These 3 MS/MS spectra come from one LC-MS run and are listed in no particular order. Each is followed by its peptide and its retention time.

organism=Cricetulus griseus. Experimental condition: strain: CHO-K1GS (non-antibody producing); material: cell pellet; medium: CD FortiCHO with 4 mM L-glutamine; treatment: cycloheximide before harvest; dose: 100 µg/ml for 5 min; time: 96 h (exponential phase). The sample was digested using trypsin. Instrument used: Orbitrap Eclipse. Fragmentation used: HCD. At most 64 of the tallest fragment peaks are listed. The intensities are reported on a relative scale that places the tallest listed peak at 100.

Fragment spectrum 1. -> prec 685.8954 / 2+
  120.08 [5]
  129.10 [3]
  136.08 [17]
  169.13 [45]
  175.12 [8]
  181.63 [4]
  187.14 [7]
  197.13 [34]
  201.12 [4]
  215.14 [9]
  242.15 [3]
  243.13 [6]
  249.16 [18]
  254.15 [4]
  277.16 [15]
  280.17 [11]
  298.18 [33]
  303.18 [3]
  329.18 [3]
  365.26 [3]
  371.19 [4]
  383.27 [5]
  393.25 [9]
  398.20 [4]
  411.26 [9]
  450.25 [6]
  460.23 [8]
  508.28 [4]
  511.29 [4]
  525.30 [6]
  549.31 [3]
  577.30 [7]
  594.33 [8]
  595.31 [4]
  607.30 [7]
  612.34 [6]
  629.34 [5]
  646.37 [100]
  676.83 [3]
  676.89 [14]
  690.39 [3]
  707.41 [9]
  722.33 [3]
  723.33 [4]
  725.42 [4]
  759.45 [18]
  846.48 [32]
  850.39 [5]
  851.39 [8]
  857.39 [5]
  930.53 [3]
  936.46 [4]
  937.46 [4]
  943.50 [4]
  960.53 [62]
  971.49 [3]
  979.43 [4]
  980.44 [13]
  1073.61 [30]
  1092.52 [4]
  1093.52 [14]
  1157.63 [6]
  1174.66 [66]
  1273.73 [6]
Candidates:
* PVTLNSIPVFQR (prob. 99%)
Matched peaks:
646.37 → y(5)
1174.66 → y(10)
960.53 → y(8)
169.13 → a(2)
197.13 → b(2)
298.18 → b(3)
846.48 → y(7)
1073.61 → y(9)
759.45 → y(6)
676.89 → p-H2O++
280.17 → b(3)-H2O
707.41 → b(7)-H2O
215.14 → int TL
411.26 → b(4)
393.25 → b(4)-H2O
175.12 → y(1)
594.33 → b(6)-H2O
187.14 → int TL-CO
1273.73 → y(11)
525.30 → b(5)
612.34 → b(6)
1157.63 → y(10)-NH3
450.25 → y(3)
120.08 → immonium F
383.27 → a(4)
629.34 → y(5)-NH3
595.31 → b(6)-NH3
508.28 → b(5)-NH3
725.42 → b(7)
201.12 → int VT
943.50 → y(8)-NH3
303.18 → y(2)
329.18 → int TLN
549.31 → y(4)
Eluted at 77.4 min

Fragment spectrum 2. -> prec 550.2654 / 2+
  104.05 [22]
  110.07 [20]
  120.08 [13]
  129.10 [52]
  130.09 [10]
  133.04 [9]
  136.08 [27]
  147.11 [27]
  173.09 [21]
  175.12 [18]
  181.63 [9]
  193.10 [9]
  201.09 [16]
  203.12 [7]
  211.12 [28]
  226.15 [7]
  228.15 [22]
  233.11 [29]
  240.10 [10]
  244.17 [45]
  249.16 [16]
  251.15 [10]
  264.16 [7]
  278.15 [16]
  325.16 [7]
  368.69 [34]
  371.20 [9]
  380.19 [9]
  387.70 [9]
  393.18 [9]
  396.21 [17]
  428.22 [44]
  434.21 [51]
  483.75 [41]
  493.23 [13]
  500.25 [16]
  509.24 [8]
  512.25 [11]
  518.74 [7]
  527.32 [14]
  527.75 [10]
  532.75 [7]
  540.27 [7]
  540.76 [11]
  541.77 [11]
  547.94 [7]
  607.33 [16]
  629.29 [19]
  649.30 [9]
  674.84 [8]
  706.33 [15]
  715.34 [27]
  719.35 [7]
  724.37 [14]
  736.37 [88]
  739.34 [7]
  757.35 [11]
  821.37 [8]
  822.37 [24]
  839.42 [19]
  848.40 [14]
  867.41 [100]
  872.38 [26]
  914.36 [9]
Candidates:
* ARPPGQEMVD (prob. 98%)
Matched peaks:
867.41 → b(8)
736.37 → b(7)
434.21 → b(8)++
483.75 → b(9)++
368.69 → b(7)++
233.11 → y(2)
211.12 → b(2)-NH3
872.38 → y(8)
104.05 → immonium M
228.15 → b(2)
839.42 → a(8)
607.33 → b(6)
380.19 → int PPGQ
509.24 → int PPGQE
719.35 → b(7)-NH3
Eluted at 26.7 min

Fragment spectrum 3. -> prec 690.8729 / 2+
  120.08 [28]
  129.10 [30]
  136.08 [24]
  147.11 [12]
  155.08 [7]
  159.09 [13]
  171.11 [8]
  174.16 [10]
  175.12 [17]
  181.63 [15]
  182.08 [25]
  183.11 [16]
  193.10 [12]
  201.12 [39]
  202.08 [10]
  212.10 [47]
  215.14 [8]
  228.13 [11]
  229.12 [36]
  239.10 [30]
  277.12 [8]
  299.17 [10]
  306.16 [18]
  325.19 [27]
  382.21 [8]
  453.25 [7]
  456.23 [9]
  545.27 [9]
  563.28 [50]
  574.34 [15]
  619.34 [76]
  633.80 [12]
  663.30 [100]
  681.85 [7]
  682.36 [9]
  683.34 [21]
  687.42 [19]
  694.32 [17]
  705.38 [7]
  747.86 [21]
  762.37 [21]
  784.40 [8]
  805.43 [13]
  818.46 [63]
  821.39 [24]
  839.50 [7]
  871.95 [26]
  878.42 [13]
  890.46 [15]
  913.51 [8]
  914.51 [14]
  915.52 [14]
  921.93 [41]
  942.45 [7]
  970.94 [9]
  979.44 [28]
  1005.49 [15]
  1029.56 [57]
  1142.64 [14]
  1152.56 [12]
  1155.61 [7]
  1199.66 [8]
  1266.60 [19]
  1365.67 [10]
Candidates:
* FKGQILMPNIGY (prob. 99%)
Matched peaks:
818.46 → b(7)
1029.56 → b(9)
563.28 → y(5)
239.10 → y(2)
120.08 → immonium F
325.19 → int PNI
182.08 → y(1)
136.08 → immonium Y
687.42 → b(6)
694.32 → y(6)
574.34 → b(5)
1142.64 → b(10)
915.52 → b(8)
299.17 → int GQI
456.23 → int LMPN
682.36 → p-NH3++
1199.66 → b(11)
382.21 → int PNIG
Eluted at 80.2 min